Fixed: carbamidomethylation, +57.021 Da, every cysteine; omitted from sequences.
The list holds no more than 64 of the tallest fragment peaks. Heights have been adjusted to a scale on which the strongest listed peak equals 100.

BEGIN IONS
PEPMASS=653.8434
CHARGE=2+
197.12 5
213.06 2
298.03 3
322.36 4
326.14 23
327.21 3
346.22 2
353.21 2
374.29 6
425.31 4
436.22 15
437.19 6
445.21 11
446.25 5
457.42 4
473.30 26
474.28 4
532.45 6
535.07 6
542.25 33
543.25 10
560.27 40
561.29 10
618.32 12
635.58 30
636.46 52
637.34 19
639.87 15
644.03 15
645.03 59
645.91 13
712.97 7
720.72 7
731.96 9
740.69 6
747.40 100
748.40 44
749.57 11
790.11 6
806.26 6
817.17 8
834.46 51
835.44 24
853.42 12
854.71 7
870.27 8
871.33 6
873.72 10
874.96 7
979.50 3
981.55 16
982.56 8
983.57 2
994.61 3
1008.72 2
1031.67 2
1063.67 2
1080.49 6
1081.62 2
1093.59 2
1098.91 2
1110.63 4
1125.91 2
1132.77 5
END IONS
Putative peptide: (+26)-LGEFSPTINFR - 0.90
Mods: an acetaldehyde adduct on the N-terminus
Calculated monoisotopic mass: 1305.6717 Da
Matched intensity: 61%
Backbone bonds with an ion: 5 of 10
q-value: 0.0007
Observed mass: 1305.672 Da
Order not shown by the fragments: L1-G2, P6-I8, N9-R11
Assignments:
747.40,y6
645.03,prec-H2O++
834.46,y7
748.40,y6 isotope
560.27,b5
542.25,b5-H2O
473.30,b4
835.44,y7 isotope
326.14,b3
981.55,y8
436.22,y3
853.42,b8-H2O
445.21,a4
543.25,b5-H2O isotope
561.29,b5 isotope
982.56,y8 isotope
437.19,y3 isotope
374.29,y6++
197.12,b2
474.28,b4 isotope
1110.63,y9
1093.59,y9-NH3

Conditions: Sample: Arabidopsis thaliana. Digest: trypsin. What were the spectra measured on? LTQ Orbitrap Velos. The fragment scans are low resolution (about ±0.5 m/z).